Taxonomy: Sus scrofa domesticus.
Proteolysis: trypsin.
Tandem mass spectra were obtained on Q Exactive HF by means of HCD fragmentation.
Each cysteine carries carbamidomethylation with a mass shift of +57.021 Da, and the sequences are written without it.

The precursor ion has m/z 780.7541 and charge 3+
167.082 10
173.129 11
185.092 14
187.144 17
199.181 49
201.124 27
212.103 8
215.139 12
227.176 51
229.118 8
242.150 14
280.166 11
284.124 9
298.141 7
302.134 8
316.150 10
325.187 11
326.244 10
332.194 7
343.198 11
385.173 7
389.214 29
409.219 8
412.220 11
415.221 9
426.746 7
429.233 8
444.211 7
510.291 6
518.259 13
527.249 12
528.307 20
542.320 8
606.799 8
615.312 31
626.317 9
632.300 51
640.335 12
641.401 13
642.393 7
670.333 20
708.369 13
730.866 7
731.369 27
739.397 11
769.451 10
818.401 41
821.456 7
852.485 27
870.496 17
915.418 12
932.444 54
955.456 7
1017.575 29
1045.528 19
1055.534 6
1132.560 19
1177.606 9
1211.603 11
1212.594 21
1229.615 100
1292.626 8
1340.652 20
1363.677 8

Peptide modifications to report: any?
No, there is none to report.

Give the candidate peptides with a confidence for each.
LLVSDIQTIQPSLNSVNEGGQK - 99%

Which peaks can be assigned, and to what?
167.082 int PS-H2O, 173.129 int SL-CO, 185.092 int PS, 187.144 int TI-CO, 199.181 a2+, 201.124 int SL, 215.139 int TI, 227.176 b2+, 229.118 int DI, 242.150 int IQ, 284.124 int VSD-H2O, 298.141 int SDI-H2O, 302.134 int VSD, 316.150 int SDI, 325.187 int IQT-H2O, 326.244 b3+, 332.194 y3+, 343.198 int IQT, 389.214 y4+, 412.220 int PSLN, 415.221 int LVSD, 444.211 int SDIQ, 510.291 b5-H2O+, 518.259 y5+, 528.307 b5+, 606.799 y12-NH3++, 615.312 y12++, 632.300 y6+, 670.333 y13-H2O++, 731.369 y7+, 769.451 b7+, 818.401 y8+, 852.485 b8-H2O+, 870.496 b8+, 915.418 y9-NH3+, 932.444 y9+, 1045.528 y10+, 1132.560 y11+, 1211.603 y12-H2O+, 1212.594 y12-NH3+, 1229.615 y12+, 1340.652 y13-NH3+

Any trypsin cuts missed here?
Missed sites: 0.

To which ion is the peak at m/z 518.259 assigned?
mz=518.259; ion=y5+; description=the last 5 residues (EGGQK), charge 1+

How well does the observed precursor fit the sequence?
The calculated m/z is 780.7517, so the error is +3.1 ppm.

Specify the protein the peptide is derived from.
Dystrophin (DMD, Q5GN48), residues 1089 to 1110 (not unique: other genes encoding it, 8).